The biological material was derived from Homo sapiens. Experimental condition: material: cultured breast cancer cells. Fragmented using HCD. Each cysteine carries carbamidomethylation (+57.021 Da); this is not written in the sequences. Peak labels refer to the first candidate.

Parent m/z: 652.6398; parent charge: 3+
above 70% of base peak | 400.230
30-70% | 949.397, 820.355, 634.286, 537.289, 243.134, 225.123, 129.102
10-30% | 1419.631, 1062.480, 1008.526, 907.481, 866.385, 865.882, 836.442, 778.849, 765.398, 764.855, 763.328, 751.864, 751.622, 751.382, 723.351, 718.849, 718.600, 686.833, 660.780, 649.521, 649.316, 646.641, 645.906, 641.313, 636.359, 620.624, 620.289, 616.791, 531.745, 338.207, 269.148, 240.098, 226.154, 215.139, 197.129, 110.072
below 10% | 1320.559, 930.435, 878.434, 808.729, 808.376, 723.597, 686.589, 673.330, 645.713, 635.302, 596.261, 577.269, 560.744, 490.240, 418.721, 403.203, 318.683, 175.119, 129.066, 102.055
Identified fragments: {"y1": 175.119, "y4": 400.230, "y5": 537.289, "y5(2+)": 269.148, "y6": 636.359, "y6(2+)": 318.683, "y7": 765.398, "y8": 836.442, "y8(2+)": 418.721, "y9": 907.481, "y10": 1008.526, "y12(2+)": 641.313, "y14(2+)": 764.855, "y15(2+)": 808.376, "y16(2+)": 865.882, "y17(3+)": 620.289, "b2": 226.154, "b10(2+)": 560.744, "b11(2+)": 596.261, "b12": 1320.559, "b12(2+)": 660.780, "b13": 1419.631, "b14(2+)": 778.849, "p-18(3+)": 646.641, "internal AG": 129.066, "internal LT-18": 197.129, "internal LT": 215.139, "immonium E": 102.055, "immonium H": 110.072, "y17(3+) isotope": 620.624, "y16(2+) isotope": 866.385}
Top candidate: PKDSCSCLTAAEVHPAGR
Confidence in the match: 99%
PTMs: only the fixed ones
Precursor mass error: -0.7 ppm
Matched intensity: 51%
Cleavages seen: 13 of 17
Protein match: Tyrosine-protein kinase receptor UFO (AXL, P30530)
Location: 848-865
Species: Homo sapiens
Order not shown by the fragments: C5-S6, C7-L8, P15-G17